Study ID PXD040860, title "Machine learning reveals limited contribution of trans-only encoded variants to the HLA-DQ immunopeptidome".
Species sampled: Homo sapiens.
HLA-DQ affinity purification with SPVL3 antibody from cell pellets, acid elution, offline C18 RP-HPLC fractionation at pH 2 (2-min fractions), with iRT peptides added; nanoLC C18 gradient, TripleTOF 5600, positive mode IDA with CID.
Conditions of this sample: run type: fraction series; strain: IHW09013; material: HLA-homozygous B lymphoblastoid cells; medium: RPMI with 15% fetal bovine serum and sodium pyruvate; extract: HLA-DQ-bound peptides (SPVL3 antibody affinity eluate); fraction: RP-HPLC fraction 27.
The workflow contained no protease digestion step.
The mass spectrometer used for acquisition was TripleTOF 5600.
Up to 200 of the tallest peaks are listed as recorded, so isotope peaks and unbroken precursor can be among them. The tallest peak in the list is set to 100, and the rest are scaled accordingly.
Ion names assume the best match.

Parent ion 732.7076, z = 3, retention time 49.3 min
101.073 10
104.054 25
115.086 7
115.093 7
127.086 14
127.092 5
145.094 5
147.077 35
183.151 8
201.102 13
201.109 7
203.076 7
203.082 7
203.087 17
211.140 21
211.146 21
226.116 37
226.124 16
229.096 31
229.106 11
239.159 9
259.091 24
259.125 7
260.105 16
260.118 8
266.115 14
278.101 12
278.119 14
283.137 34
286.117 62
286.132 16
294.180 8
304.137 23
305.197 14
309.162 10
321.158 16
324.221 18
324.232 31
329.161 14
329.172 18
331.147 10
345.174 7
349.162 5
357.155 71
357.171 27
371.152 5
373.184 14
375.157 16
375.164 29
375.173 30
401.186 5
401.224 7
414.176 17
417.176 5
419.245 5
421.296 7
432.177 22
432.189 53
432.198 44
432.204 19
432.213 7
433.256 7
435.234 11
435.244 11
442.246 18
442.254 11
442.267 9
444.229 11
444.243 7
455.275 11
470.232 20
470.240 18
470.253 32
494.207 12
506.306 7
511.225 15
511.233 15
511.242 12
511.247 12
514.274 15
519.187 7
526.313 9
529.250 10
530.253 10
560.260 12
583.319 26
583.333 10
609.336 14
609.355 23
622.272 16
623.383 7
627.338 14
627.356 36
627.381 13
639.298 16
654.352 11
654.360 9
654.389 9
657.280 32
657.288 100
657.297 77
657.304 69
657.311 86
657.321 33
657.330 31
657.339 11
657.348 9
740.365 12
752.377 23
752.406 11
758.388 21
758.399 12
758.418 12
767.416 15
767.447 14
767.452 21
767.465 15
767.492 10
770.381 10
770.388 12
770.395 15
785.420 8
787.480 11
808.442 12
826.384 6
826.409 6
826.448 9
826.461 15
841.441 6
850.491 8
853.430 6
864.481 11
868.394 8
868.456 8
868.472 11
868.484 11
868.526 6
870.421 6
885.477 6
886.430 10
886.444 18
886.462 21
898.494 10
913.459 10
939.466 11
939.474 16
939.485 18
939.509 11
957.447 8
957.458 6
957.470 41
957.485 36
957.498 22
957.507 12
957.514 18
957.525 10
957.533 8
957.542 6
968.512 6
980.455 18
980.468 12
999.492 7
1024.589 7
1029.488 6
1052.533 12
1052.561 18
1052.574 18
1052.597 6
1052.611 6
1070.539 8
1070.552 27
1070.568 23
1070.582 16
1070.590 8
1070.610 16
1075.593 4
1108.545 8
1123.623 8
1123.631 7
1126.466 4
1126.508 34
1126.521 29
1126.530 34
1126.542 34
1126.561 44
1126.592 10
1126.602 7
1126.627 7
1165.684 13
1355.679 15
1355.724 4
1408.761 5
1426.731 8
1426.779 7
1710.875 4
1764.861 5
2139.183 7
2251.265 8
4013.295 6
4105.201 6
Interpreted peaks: y_1 147.077; y_2 278.119; y_3 375.173; y_4 432.189; y_5 560.260; y_6 657.304; y_7 770.388; y_8 841.441; y_10 1029.488; y_11 1126.542; b_2 203.087; b_3 304.137; b_4 401.186; b_5 514.274; b_6 627.356; b_7 758.399; b_8 886.444; b_9 957.485; b_10 1070.568; b_13 1355.679; b_14 1426.731; y_2-H2O 260.105; y_3-H2O 357.155; y_4-H2O 414.176; b_3-H2O 286.117; b_6-H2O 609.336; b_7-H2O 740.365; b_8-H2O 868.456; b_9-H2O 939.474; b_10-H2O 1052.561; b_14-H2O 1408.761; int(PQG) 283.137; int(PLL) 324.232; int(MQA) 331.147; int(LMQA) 444.229; int(PLLM) 455.275; int(PMGAL) 470.240; int(PQGPM) 511.233; int(PLLMQ) 583.333; int(PLLMQA) 654.360; imm. Q 101.073; imm. M 104.054
Best hit: MATPLLMQALPMGALPQGPMQ
Certainty: confident
Modifications: none; Monoisotopic mass: 2195.0975 Da; Intensity explained: 28%; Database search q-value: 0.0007; Protein match: HLA class II histocompatibility antigen gamma chain (CD74, P04233); Organism: Homo sapiens; Measured neutral mass: 2195.101 Da; Residues whose order the peaks leave open: M1-A2, M12-G13